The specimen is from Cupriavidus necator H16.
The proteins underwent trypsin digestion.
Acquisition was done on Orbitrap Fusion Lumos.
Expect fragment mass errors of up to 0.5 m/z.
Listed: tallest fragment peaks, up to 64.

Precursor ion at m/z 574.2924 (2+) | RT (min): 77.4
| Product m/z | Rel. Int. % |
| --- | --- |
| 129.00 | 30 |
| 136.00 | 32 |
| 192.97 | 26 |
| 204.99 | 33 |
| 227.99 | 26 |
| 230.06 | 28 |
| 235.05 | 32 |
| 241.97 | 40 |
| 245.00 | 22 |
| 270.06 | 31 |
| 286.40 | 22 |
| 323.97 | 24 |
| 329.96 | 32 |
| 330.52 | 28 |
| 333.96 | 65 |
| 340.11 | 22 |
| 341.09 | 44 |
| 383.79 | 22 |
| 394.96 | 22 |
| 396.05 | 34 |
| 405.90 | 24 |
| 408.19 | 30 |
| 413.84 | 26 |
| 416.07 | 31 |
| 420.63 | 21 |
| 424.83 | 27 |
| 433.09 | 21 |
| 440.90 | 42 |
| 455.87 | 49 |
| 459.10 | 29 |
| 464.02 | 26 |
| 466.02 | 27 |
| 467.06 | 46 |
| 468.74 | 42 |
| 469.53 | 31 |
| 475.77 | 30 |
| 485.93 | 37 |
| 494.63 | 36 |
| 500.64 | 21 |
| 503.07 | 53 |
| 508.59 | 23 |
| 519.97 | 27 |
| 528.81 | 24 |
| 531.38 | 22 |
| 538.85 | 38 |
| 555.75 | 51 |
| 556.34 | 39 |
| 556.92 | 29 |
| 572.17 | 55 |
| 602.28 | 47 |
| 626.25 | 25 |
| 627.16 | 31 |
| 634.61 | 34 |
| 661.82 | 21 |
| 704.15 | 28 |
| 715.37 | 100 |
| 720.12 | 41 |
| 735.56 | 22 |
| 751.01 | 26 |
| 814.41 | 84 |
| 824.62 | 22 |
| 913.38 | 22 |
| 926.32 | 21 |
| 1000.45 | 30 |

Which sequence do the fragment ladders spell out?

The precursor at m/z 574.2924 with charge 2+ has a neutral mass of 1146.570 Da.

We read the y series from the C-terminus, starting from water plus a proton (19.018):
y ion 416.07: +397.05 = an unassigned stretch
y ion 531.38: +115.31 = D
y ion 602.28: +70.90 = A
y ion 715.37: +113.09 = L/I
y ion 814.41: +99.04 = V
y ion 1000.45: +186.04 = a gap that could be W, or A + D, or E + G, or S + V
Final y -> MH+: 147.13 = maybe F, or M(+15.99)

b-ion series, N-terminus onward, starting at 1.007 (a proton):
b2 204.99: +203.98 = a gap that could be C + T, or F + G, or G + M(+15.99)
b3 333.96: +128.97 = E
b4 433.09: +99.13 = V

Between the cleavages of b 204.99 and y 1000.45, by the precursor mass: 56.86 = G

Together the steps give <147.13>GEVLAD<397.05>, with each open stretch written as its mass. Mass does not tell L from I, so L stands for either.

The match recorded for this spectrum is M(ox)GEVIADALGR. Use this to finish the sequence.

- M(ox): calculated 147.035, observed 147.13
- ALGR: calculated 397.244, observed 397.05
The peptide's calculated mass is 1146.570 Da.

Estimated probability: 99%
Ion assignments:
mz,ion
715.37,y7+
814.41,y8+
333.96,b3+
602.28,y6+
204.99,b2+
416.07,y4+
1000.45,y10+
531.38,y5+
433.09,b4+
500.64,y10++